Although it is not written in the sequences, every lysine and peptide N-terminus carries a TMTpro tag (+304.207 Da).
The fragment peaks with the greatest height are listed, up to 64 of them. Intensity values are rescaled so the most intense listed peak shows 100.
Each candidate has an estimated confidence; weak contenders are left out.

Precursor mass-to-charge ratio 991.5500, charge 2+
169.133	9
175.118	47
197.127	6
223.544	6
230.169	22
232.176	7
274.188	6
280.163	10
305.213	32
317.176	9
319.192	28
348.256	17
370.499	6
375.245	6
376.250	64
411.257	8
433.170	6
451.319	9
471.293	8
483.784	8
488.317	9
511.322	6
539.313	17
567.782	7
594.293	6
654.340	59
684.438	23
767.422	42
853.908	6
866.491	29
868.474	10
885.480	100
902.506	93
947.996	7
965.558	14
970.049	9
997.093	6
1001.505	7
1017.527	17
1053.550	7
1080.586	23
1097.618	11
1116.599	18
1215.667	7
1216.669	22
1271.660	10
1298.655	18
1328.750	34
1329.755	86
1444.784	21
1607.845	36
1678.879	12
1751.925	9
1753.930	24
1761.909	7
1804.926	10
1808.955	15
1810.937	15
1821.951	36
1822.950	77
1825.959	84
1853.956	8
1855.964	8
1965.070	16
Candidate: AYDLVVDW(+31.99)PVTLVR
Conf.: 90%
Modifications: dioxidation on W8 | Theoretical neutral mass: 1981.0845 Da | Mass error: +0.5 ppm | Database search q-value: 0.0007 | Source protein: NADH dehydrogenase [ubiquinone] 1 beta subcomplex subunit 10 (Ndufb10, Q9DCS9) | Location: 36-49 | Species: Mus musculus | Order not fixed by the main ion series: P9-V10, T11-L12
Annotation:
PV-CO internal	169.133
y1	175.118
PV internal	197.127
y2	274.188
tag ion	305.213
a1	348.256
b1	376.250
PVTL internal	411.257
VDW(+31.99) internal	433.170
y4-NH3	471.293
y4	488.317
a2	511.322
b2	539.313
b3	654.340
y6	684.438
b4	767.422
b5	866.491
y7-NH3	885.480
y7	902.506
b6	965.558
y8	1017.527
b7	1080.586
y9	1116.599
y10	1215.667
b8	1298.655
y11	1328.750

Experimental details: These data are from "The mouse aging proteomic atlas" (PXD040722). The specimen is from Mus musculus. Digest: trypsin. These spectra were measured on Orbitrap Fusion Lumos.